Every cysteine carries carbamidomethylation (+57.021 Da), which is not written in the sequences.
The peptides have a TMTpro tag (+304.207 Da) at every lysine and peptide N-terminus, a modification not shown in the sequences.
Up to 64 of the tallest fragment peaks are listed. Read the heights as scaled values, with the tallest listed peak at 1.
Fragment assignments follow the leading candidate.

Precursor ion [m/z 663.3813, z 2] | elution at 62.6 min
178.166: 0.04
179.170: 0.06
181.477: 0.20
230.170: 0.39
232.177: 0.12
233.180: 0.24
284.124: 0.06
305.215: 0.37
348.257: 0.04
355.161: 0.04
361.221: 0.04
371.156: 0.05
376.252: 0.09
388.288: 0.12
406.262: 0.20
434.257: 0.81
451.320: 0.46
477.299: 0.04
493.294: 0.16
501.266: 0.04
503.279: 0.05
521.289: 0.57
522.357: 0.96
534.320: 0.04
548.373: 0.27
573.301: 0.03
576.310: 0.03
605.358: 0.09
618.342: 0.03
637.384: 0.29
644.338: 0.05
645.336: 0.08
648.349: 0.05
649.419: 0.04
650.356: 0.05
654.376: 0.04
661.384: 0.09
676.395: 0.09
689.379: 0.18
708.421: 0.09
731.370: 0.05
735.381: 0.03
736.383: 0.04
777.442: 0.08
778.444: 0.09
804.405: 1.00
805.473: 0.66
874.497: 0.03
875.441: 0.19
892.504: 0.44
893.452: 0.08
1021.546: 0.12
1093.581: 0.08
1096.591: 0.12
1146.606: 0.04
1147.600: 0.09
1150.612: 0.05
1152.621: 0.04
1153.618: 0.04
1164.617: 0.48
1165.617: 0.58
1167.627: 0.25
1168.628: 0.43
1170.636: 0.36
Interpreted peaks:
- y1, 451.32
- y2, 522.36
- y3, 637.38
- y4, 708.42
- y5, 805.47
- y6, 892.50
- b1, 434.26
- b2, 521.29
- b3, 618.34
- b4, 689.38
- b5, 804.41
- b6, 875.44
- y6-H2O, 874.50
- b2-H2O, 503.28
- a1, 406.26
- a2, 493.29
- a4, 661.38
- parent-H2O²⁺, 654.38
- PAD internal, 284.12
- PADA internal, 355.16
- SPAD internal, 371.16
- cleaved tag, 305.22
Top candidate: ESPADAK, 99%
Explained intensity: 56%
Cleavages seen: 6 of 6
Observed mass: 1324.748 Da

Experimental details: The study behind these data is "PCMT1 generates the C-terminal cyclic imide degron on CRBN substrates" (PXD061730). Species in the dataset: Homo sapiens and Mus musculus. Experimental condition: run type: fraction series; material: hippocampus; tmt channels: wild type and Crbn knockout mice (4 each); fraction: 10. The proteins were cleaved with trypsin. The fragmentation method was HCD, and the measurements were made on Orbitrap Eclipse.